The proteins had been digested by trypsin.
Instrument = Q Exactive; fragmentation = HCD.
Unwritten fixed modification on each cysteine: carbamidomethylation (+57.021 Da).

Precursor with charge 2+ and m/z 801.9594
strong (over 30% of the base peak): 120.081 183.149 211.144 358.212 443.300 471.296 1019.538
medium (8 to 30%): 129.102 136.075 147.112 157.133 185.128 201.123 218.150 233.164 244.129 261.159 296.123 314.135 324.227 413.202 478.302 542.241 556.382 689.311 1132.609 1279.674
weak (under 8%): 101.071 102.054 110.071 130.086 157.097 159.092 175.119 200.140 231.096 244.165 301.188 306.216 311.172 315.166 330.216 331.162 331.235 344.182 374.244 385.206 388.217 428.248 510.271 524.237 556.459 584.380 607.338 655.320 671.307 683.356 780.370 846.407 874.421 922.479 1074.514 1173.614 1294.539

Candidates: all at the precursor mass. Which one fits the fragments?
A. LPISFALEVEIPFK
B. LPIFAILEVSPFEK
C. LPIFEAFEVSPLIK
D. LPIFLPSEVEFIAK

Answer: D, LPIFLPSEVEFIAK. Totals of matched b and y ions: 4 for A, 6 for B, 6 for C and 13 for D.

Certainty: firm
Fragment ions: 102.054 (imm. E), 120.081 (imm. F), 129.102 (y1-H2O), 130.086 (y1-NH3), 147.112 (y1), 157.133 (int(IA-CO)), 183.149 (a2), 185.128 (int(IA)), 200.140 (y2-H2O), 201.123 (y2-NH3), 211.144 (b2), 218.150 (y2), 233.164 (int(IF-CO)), 261.159 (int(IF)), 296.123 (int(PSE-H2O)), 306.216 (b3-H2O), 314.135 (int(PSE)), 324.227 (b3), 331.235 (y3), 358.212 (int(PIF)), 374.244 (int(IFL)), 413.202 (int(PSEV)), 443.300 (a4), 471.296 (b4), 478.302 (y4), 510.271 (y9++), 542.241 (int(PSEVE)), 556.382 (a5), 584.380 (b5), 607.338 (y5), 689.311 (int(PSEVEF)), 922.479 (y8), 1019.538 (y9), 1132.609 (y10)